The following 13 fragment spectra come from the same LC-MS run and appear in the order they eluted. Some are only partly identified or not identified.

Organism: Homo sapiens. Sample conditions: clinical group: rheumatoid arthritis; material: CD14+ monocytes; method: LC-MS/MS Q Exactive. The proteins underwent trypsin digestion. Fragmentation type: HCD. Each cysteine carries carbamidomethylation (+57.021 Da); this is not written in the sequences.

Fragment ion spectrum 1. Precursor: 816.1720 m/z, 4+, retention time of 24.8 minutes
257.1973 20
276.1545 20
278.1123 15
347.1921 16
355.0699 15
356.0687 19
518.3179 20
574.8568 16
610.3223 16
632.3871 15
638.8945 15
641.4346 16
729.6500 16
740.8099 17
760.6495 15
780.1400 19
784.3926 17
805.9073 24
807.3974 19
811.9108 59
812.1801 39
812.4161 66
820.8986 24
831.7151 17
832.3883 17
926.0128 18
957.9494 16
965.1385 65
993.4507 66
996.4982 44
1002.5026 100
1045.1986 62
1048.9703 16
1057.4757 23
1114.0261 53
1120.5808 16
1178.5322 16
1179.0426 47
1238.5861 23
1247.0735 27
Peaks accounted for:
y2+: 276.1545
y3+: 347.1921
y9+: 1120.5808
y10++: 610.3223
y13++: 820.8986
y15++: 957.9494
y16++: 993.4507
y17++: 1057.4757
y18++: 1114.0261
y19++: 1178.5322
y20++: 1247.0735
y20+++: 831.7151
y25+++: 1002.5026
y26+++: 1045.1986
b2+: 257.1973
b6+: 641.4346
b9++: 518.3179
b10++: 574.8568
b11++: 638.8945
y17-NH3++: 1048.9703
y20-NH3++: 1238.5861
precursor-NH3++++: 811.9108
Putative peptide: KKLTGIKHELQANCYEEVKDRCTLAEK (confidence 99%)
Elemental formula: C139H233N41O45S2

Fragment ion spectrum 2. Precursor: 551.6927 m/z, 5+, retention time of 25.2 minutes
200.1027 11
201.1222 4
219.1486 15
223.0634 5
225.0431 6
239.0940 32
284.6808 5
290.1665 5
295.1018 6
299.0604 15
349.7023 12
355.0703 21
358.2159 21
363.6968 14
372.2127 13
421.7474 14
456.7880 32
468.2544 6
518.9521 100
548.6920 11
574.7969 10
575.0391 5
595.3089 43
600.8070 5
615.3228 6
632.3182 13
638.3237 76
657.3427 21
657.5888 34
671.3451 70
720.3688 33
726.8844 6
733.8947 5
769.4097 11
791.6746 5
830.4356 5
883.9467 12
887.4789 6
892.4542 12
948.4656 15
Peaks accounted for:
y7++: 456.7880
y13+++: 518.9521
y16++: 892.4542
y16+++: 595.3089
y17+++: 638.3237
y18+++: 671.3451
y19+++: 720.3688
b6++: 372.2127
b7++: 421.7474
b11++: 600.8070
y12-NH3++: 733.8947
y13-NH3++: 769.4097
y16-NH3++: 883.9467
y17-NH3++: 948.4656
b5-NH3++: 290.1665
b6-NH3++: 363.6968
internal KTTH: 468.2544
Putative peptide: KKTTHFVEGGDAGNREDQINRLIR (confidence 90%)
Elemental formula: C116H192N40O38

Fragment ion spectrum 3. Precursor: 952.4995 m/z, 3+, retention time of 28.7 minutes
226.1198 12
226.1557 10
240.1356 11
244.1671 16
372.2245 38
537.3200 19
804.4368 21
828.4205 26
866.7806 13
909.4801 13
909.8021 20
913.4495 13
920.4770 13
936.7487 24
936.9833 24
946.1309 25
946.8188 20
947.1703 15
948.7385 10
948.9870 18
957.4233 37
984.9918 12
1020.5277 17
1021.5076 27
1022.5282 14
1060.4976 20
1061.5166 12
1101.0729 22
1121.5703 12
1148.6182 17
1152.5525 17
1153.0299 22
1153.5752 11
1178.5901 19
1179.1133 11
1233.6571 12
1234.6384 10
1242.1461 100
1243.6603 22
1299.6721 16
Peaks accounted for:
y2+: 244.1671
y4+: 537.3200
y8+: 1060.4976
y18++: 1101.0729
y21++: 1242.1461
y22++: 1299.6721
b3+: 372.2245
y2-H2O+: 226.1557
Putative peptide: KKDPNAPKRPPSAFFLFCSEHRPK with an M+1 precursor (confidence 90%)
Elemental formula: C130H200N38O33S

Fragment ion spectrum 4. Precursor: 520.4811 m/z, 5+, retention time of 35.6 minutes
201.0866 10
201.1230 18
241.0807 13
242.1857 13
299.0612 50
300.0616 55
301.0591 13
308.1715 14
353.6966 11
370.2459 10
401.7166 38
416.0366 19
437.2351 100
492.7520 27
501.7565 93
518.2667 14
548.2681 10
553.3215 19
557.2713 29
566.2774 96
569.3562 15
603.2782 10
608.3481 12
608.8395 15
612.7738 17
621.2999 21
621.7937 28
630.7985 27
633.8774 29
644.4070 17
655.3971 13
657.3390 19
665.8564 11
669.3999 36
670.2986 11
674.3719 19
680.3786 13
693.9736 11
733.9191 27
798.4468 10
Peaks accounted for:
y5+: 518.2667
y6+: 674.3719
y7++: 401.7166
y8++: 437.2351
y9++: 501.7565
y10++: 566.2774
y11++: 630.7985
b2+: 242.1857
b3+: 370.2459
b9++: 569.3562
b10++: 633.8774
b11++: 669.3999
b12++: 733.9191
b13++: 798.4468
y6-NH3+: 657.3390
y9-H2O++: 492.7520
y10-H2O++: 557.2713
y11-H2O++: 621.7937
internal EA: 201.0866
Putative peptide: LKQLKRQLEEAEEEAQRANASR with an M+1 precursor (confidence 90%)
Elemental formula: C107H185N37O38

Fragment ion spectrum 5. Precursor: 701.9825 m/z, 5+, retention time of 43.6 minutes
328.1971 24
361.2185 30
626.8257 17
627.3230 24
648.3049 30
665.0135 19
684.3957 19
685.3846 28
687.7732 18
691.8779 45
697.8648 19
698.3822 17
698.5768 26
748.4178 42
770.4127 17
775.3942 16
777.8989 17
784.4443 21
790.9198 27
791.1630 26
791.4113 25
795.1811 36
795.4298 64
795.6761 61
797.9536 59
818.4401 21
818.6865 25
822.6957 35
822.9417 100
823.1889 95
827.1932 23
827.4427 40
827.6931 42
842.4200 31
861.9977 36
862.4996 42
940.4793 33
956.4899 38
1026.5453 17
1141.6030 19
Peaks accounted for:
y6+: 784.4443
y8+: 956.4899
y10+: 1141.6030
y12++: 691.8779
y13++: 748.4178
y14++: 797.9536
y15++: 861.9977
b3+: 328.1971
b14++: 777.8989
b15++: 842.4200
y11-NH3++: 626.8257
precursor-NH3^5: 698.3822
y11-NH3++ M+1: 627.3230
precursor-NH3^5 M+1: 698.5768
y15++ M+1: 862.4996
Putative peptide: AKQTLENERGELANEVKVLLQGKGDSEHKRK with an M+1 precursor (confidence 90%)
Elemental formula: C148H254N48O50

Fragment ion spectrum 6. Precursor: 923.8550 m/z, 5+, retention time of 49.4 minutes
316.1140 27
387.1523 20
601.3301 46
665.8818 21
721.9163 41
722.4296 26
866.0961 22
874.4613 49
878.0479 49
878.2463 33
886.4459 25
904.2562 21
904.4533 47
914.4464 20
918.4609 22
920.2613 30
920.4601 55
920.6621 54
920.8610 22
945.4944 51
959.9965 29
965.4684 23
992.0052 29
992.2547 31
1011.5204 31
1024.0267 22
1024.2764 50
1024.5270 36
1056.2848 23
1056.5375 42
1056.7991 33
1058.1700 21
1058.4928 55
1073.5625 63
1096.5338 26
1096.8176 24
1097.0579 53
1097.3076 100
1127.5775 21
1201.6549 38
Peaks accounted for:
y7+: 874.4613
y8+: 945.4944
y9+: 1073.5625
y10+: 1201.6549
y10++: 601.3301
y12++: 721.9163
y15++: 918.4609
y17++: 1011.5204
y28+++: 1127.5775
b26+++: 1058.4928
y9-NH3+: 1056.5375
precursor-H2O^5: 920.2613
precursor-NH3^5: 920.4601
internal AED: 316.1140
internal QEE: 387.1523
precursor-NH3^5 M+1: 920.6621
precursor-NH3^5 M+2: 920.8610
Putative peptide: VMYEKEAKQQEEKIEKMRAEDGEN[Deamidated]YDIKKQAEILQESR (confidence 40%); or VMYEKEAKQ[Deamidated]QEEKIEKMRAEDGENYDIKKQAEILQESR (confidence 10%); or VMYEKEAKQQ[Deamidated]EEKIEKMRAEDGENYDIKKQAEILQESR (confidence 10%); or other (confidence 40%)
Localization is not certain.

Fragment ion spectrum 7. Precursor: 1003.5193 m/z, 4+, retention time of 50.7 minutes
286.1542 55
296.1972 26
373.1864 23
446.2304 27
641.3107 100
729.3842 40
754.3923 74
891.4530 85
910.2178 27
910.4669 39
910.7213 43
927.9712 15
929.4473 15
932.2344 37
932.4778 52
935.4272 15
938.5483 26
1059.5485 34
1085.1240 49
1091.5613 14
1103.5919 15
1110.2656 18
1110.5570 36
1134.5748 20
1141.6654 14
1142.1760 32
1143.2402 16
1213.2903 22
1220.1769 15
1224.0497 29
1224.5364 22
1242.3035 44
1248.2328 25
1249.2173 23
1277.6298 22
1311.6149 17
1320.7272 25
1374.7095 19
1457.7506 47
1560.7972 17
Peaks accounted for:
y6+: 641.3107
y7+: 754.3923
y8+: 891.4530
y8++: 446.2304
y13+: 1457.7506
y13++: 729.3842
y30+++: 1143.2402
y32+++: 1213.2903
y32++++: 910.2178
y33+++: 1242.3035
b2+: 286.1542
b3+: 373.1864
y32++++ M+1: 910.4669
y32++++ M+2: 910.7213
Putative peptide: VWSPLVTEEGKRHPYKMNLASEPQEVLHIGSAHNR with an M+1 precursor (confidence 55%); or VWSPLVTEEGKRHPYKMN[Deamidated]LASEPQEVLHIGSAHNR (confidence 5%); or other (confidence 40%)
Deamidation and a 13C precursor both add about 1 Da.

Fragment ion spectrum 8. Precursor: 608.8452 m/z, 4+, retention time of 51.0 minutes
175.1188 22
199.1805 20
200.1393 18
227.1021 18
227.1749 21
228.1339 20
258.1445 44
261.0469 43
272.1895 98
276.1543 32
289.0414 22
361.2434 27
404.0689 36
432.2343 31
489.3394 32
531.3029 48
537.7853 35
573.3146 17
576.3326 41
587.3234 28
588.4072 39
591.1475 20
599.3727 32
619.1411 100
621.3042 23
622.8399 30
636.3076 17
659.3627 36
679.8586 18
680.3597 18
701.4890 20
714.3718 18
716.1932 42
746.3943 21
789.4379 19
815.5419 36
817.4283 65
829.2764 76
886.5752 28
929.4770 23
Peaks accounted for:
y3+: 361.2434
y4+: 489.3394
y5+: 588.4072
y6+: 701.4890
y7+: 815.5419
y8+: 886.5752
b3+: 432.2343
b4+: 531.3029
b5+: 659.3627
b6+: 746.3943
b7+: 817.4283
b9++: 537.7853
b10++: 587.3234
b11++: 622.8399
b12++: 679.8586
b13-H2O++: 714.3718
a7+: 789.4379
b12++ M+1: 680.3597
Putative peptide: RQFVQSAKEVANSTANLVKTIK (confidence 99%)
Elemental formula: C106H182N32O33

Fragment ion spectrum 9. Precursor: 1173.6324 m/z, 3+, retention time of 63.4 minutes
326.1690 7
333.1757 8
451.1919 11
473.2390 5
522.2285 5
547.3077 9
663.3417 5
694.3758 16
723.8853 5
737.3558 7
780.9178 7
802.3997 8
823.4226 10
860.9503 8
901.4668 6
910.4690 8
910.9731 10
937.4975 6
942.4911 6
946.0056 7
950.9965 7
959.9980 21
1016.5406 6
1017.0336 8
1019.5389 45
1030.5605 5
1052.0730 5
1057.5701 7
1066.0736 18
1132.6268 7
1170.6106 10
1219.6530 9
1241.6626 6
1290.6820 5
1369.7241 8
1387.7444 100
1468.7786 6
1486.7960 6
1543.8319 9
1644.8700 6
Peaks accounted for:
y3+: 333.1757
y5+: 547.3077
y6+: 694.3758
y7+: 823.4226
y9+: 1019.5389
y10+: 1132.6268
y11+: 1219.6530
y12+: 1290.6820
y13+: 1387.7444
y14+: 1486.7960
y15+: 1543.8319
y16+: 1644.8700
b6+: 663.3417
b19++: 937.4975
b21++: 1016.5406
b22++: 1066.0736
y13-H2O+: 1369.7241
b10-H2O+: 1030.5605
b22-NH3++: 1057.5701
b26-NH3++: 1241.6626
internal PVE: 326.1690
internal PTHD: 451.1919
internal PVEF: 473.2390
internal PTHDA: 522.2285
b21++ M+1: 1017.0336
Putative peptide: VLPTHDASKVKASGPGLNTTGVPASLPVEFTIDAK with an M+1 precursor (confidence 90%)
Elemental formula: C157H257N41O50

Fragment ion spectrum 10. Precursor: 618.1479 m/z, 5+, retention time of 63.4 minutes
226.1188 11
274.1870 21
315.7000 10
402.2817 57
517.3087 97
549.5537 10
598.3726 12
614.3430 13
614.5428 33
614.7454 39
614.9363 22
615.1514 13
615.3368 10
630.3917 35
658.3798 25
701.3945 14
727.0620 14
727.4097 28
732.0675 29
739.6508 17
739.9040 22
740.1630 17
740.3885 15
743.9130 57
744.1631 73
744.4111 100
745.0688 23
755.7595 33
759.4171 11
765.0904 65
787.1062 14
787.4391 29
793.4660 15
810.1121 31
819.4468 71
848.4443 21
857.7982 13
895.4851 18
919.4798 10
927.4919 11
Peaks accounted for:
y2+: 274.1870
y3+: 402.2817
y4+: 517.3087
y5+: 630.3917
y5++: 315.7000
y16+++: 658.3798
y17+++: 701.3945
y18+++: 744.4111
y19+++: 787.1062
b5+: 598.3726
b6+: 727.4097
b15++: 927.4919
b18+++: 732.0675
b19+++: 765.0904
b20+++: 819.4468
b22+++: 895.4851
precursor-H2O^5: 614.3430
precursor-NH3^5: 614.5428
precursor-NH3^5 M+1: 614.7454
y19+++ M+1: 787.4391
Putative peptide: LSRLQEKEELRELNDRLAVYIDKVR with an M+1 precursor (confidence 90%)
Elemental formula: C134H229N41O42

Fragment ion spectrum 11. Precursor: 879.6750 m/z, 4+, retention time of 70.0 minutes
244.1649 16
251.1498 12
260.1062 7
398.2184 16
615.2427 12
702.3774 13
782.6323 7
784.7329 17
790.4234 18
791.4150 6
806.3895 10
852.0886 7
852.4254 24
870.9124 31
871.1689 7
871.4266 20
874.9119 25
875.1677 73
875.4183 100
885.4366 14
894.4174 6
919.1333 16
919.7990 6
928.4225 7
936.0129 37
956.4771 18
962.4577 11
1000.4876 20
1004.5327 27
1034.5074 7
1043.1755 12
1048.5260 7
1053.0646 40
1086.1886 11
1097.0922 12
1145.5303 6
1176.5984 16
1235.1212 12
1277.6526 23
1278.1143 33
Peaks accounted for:
y6+: 790.4234
y8+: 1034.5074
y16++: 936.0129
y17++: 1004.5327
y18++: 1053.0646
y18+++: 702.3774
y20++: 1176.5984
y20+++: 784.7329
y22+++: 852.0886
b2+: 260.1062
b5-NH3+: 615.2427
precursor-H2O++++: 874.9119
precursor-NH3++++: 875.1677
internal HI: 251.1498
y22+++ M+1: 852.4254
precursor-NH3++++ M+1: 875.4183
Putative peptide: QMEKDETVSDCSPHIANIGRLVEDMENKIR with an M+1 precursor (confidence 90%)
Elemental formula: C144H240N44O52S3

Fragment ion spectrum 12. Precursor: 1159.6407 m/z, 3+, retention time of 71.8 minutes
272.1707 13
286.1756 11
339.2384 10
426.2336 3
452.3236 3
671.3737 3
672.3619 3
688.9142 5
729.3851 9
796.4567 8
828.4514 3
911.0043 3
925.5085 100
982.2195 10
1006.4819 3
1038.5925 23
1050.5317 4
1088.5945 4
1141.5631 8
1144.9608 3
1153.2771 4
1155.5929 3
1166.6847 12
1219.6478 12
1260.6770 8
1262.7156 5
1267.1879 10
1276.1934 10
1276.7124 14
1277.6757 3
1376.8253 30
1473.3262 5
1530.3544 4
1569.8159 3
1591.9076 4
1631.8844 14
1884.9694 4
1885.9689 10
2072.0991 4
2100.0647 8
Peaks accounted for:
y6+: 672.3619
y7+: 729.3851
y8+: 828.4514
y9+: 925.5085
y10+: 1038.5925
y11+: 1166.6847
y13+: 1376.8253
y13++: 688.9142
y16+: 1591.9076
y16++: 796.4567
y30++: 1530.3544
b3+: 286.1756
b18+: 1884.9694
b21+: 2100.0647
b21++: 1050.5317
b23++: 1155.5929
b24++: 1219.6478
b25++: 1276.1934
b25-H2O++: 1267.1879
precursor-H2O+++: 1153.2771
internal PIK: 339.2384
internal PIKI: 452.3236
b18+ M+1: 1885.9689
Putative peptide: TIAMDGTEGLVRGQKVLDSGAPIKIPVGPETLGR with an M+1 precursor (confidence 90%)
Elemental formula: C151H259N43O48S

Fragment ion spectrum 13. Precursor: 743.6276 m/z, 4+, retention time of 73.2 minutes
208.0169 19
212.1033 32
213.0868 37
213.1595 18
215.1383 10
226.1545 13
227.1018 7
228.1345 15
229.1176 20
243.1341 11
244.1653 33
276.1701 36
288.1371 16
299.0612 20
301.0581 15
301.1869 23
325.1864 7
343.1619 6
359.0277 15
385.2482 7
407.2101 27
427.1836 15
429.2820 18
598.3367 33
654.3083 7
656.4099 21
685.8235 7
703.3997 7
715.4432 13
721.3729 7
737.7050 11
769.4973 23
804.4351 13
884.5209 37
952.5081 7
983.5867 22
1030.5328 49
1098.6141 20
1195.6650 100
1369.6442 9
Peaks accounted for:
y2+: 244.1653
y3+: 301.1869
y4+: 429.2820
y6+: 656.4099
y7+: 769.4973
y7++: 385.2482
y8+: 884.5209
y9+: 983.5867
y10+: 1098.6141
y11+: 1195.6650
y11++: 598.3367
b2+: 276.1701
b3+: 407.2101
y2-H2O+: 226.1545
internal PD: 213.0868
internal LN: 228.1345
internal N[Deamidated]I: 229.1176
internal DLN: 343.1619
internal PDVD: 427.1836
internal PDVDLN: 654.3083
Putative peptide: FKMPDMHFKAPN[Deamidated]ISMPDVDLNLKGPK (confidence 65%); or FKMPDMHFKAPNISMPDVDLNLKGPK with an M+1 precursor (confidence 20%)
Deamidation and a 13C precursor both add about 1 Da.